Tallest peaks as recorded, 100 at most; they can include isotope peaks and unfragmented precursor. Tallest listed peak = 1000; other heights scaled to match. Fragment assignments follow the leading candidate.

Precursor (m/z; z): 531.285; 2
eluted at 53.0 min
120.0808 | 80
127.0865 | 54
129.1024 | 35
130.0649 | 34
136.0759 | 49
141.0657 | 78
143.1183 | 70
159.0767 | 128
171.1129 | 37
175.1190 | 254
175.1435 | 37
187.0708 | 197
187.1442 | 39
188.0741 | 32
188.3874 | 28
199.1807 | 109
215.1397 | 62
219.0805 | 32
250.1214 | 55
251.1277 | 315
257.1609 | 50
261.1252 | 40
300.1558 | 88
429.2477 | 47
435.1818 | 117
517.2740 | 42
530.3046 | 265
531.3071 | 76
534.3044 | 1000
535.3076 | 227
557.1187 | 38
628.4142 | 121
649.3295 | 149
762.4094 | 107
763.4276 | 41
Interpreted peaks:
175.12  y1
534.30  y4
649.33  y5
762.41  y6
187.07  b2
300.16  b3
257.16  y2-NH3
517.27  y4-NH3
429.25  y7-H2O 2+
159.08  a2
261.13  internal-PY
136.08  Imm-Y
188.07  b2 13C
535.31  y4 13C
Assignment: GEIIDPYVR - confident
Modified residues: none | Matched intensity: 58% | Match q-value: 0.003 | Protein match: Phosphoinositide phospholipase C (PTSG_02362, F2U1Z4) | Protein positions: 634-642 | Protein's organism: Salpingoeca rosetta | Neutral mass: 1060.555 Da | Order not fixed by the main ion series: G1-E2, P6-V8

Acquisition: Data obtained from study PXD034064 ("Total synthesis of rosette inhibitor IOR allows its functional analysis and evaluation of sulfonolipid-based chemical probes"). Digestion enzyme: trypsin.